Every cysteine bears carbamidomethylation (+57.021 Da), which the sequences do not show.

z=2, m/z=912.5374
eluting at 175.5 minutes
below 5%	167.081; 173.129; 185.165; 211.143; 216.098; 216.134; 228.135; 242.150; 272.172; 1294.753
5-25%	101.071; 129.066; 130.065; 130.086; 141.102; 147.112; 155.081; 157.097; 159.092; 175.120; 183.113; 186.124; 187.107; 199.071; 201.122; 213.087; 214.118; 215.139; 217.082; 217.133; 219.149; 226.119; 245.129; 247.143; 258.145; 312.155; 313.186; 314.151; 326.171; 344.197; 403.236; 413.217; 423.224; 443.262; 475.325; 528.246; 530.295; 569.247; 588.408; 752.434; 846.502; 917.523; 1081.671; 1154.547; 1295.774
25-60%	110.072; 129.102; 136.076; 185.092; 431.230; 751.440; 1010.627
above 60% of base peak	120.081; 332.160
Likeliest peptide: SPFVVNVAPPLDLSKIK
P(correct): 99%
Elemental formula: C86H142N20O23; Theoretical neutral mass: 1823.0557 Da; Mass error: +2.5 ppm; Matched intensity: 67%; Bond coverage: 9 of 16; Protein match: Filamin-C (FLNC, Q14315); Protein positions: 954-970; Species: Homo sapiens; Observed mass: 1823.060 Da
Assignments:
120.08: immonium F
129.10: y1-H2O
130.09: y1-NH3
147.11: y1
157.10: a2
167.08: b2-H2O
173.13: internal LS-CO
183.11: internal LS-H2O
185.09: b2
186.12: internal VN-CO
201.12: internal LS
211.14: internal PL
214.12: internal VN
216.13: internal SK
217.13: internal PF-CO
219.15: internal FV-CO
245.13: internal PF
247.14: internal FV
313.19: internal VVN
314.15: b3-H2O
326.17: internal PLD
332.16: b3
344.20: internal PFV
403.24: a4
413.22: b4-H2O
423.22: internal PPLD
431.23: b4
443.26: internal PFVV
475.33: y4
530.30: b5
588.41: y5
1010.63: y9
1081.67: y10

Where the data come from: The analysed material came from Homo sapiens. Sample details: material: primary fibroblasts; treatment: interleukin 1-beta; extract: cytoplasmic fraction; method: Q Exactive, data-dependent, label-free. The protease here was trypsin. Fragmentation = HCD.